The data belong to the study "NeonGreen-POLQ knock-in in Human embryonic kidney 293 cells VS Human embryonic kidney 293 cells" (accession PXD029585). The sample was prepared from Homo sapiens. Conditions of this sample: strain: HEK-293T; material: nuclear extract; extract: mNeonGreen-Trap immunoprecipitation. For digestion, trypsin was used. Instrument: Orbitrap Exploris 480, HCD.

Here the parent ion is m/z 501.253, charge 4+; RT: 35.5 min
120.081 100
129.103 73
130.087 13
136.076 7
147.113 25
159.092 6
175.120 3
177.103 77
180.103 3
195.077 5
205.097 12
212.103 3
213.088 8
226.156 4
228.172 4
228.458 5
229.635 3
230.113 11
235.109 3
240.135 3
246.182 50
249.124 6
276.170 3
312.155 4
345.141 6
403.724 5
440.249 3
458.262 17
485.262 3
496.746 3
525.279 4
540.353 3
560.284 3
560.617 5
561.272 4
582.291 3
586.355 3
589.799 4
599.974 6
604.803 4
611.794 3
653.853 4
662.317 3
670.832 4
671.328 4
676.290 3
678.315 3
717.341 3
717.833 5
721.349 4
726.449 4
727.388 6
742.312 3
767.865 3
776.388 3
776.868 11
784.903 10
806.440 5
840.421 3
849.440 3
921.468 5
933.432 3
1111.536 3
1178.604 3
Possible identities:
1. GFTQDFKEKDGYKPDVK, 99%
Explained intensity: 82%
Protein match: U4/U6.U5 tri-snRNP-associated protein 1 (SART1, O43290)
Peak assignments:
147.113  y1+
246.182  y2+
458.262  y4+
229.635  y4++
586.355  y5+
806.440  y7+
403.724  y7++
921.468  y8+
525.279  y9++
1178.604  y10+
589.799  y10++
653.853  y11++
727.388  y12++
485.262  y12+++
784.903  y13++
599.974  y15+++
205.097  b2+
129.103  y1-H2O+
130.087  y1-NH3+
228.172  y2-H2O+
440.249  y4-H2O+
776.388  y13-NH3++
840.421  y14-NH3++
177.103  a2+
496.746  parent-H2O++++
212.103  int TQ-H2O
213.088  int PD
226.156  int KP
230.113  int TQ
249.124  int FT
276.170  int FK
312.155  int PDV
345.141  int TQD
120.081  imm. F
136.076  imm. Y